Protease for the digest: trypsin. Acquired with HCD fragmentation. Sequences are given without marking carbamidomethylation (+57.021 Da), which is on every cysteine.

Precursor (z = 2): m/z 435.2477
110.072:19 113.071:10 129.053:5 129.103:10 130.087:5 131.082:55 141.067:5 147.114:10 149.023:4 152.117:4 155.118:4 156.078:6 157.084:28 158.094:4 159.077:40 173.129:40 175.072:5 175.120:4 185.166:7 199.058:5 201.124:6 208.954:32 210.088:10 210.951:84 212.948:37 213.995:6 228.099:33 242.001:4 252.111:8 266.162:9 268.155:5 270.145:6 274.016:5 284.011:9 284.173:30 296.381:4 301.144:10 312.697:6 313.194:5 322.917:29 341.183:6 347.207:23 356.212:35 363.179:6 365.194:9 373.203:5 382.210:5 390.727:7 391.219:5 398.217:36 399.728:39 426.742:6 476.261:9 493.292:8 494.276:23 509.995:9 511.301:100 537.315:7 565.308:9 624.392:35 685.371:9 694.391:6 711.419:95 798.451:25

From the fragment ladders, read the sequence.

Precursor: m/z 435.2477; charge: 2+; neutral mass: 868.481 Da.

y series (read from the C-terminus; start 19.018, water plus a proton):
y1 147.114: +128.096 = K
y2 284.173: +137.059 = H
y3 398.217: +114.044 = N
y4 511.301: +113.084 = L/I
y6 711.419: +200.118 = tentatively L/I + S, or T + V, order unknown
y7 798.451: +87.032 = S
Step from the last y ion to MH+: 71.04 = A

These steps get as far as AS(200.118 Da)LNHK, leaving the gaps open. Any L could be I.

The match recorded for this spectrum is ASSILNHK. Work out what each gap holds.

- SI: calculated 200.116, observed 200.118
Its calculated mass is 868.477 Da, and the precursor gives 868.481.

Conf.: very high, 99%
Peak assignments: 511.301 is y4; 711.419 is y6; 131.082 is a2; 159.077 is b2; 173.129 is int SI-CO; 399.728 is y7++; 398.217 is y3; 356.212 is y6++; 228.099 is b3-H2O; 284.173 is y2; 798.451 is y7; 347.207 is y6-H2O++; 494.276 is y4-NH3; 110.072 is Imm-H; 147.114 is y1; 129.103 is y1-H2O; 266.162 is y2-H2O; 365.194 is int LNH; 252.111 is int NH; 493.292 is y4-H2O; 390.727 is y7-H2O++; 312.697 is y5++; 694.391 is y6-NH3; 341.183 is b4-H2O; 201.124 is int SI; 141.067 is b2-H2O; 175.072 is int SS; 130.087 is y1-NH3; 391.219 is y7-NH3++